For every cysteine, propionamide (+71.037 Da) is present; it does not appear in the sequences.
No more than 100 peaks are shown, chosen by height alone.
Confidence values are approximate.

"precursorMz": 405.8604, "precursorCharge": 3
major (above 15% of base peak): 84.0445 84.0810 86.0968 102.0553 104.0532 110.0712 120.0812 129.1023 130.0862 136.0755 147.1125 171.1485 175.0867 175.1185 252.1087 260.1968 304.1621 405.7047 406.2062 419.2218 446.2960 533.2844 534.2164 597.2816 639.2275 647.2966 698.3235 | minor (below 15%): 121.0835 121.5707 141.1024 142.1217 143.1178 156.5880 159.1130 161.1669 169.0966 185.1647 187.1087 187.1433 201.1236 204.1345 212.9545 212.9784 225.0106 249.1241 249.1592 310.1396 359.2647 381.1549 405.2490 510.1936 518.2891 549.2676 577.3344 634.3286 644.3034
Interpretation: NHEEEMSVLK
Confidence: 0.99
Competing matches: n/a
Elemental formula: C50H82N14O19S
Theoretical neutral mass: 1214.5601 Da
Precursor error: -0.6 ppm
Matched intensity: 44%
Bonds covered: 8 of 9
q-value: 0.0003
Neutral mass: 1214.559 Da
Residues whose order the peaks leave open: N1-H2
Ion assignments:
mz,ion
86.0968,imm(L/I)
104.0532,imm(M)
129.1023,y1-H2O
147.1125,y1
446.2960,y4
102.0553,imm(E)
84.0445,imm(E-H2O)
84.0810,imm(K-NH3)
260.1968,y2
130.0862,y1-NH3
252.1087,b2
110.0712,imm(H)
510.1936,b4
359.2647,y3
381.1549,b3
577.3344,y5

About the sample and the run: The sample is from Bos taurus. Experimental condition: strain: German Holstein; material: kidney cortex and medulla; medium: total mixed ration, 15% crude protein. The sample was digested using trypsin. Tandem mass spectra were obtained on Q Exactive HF.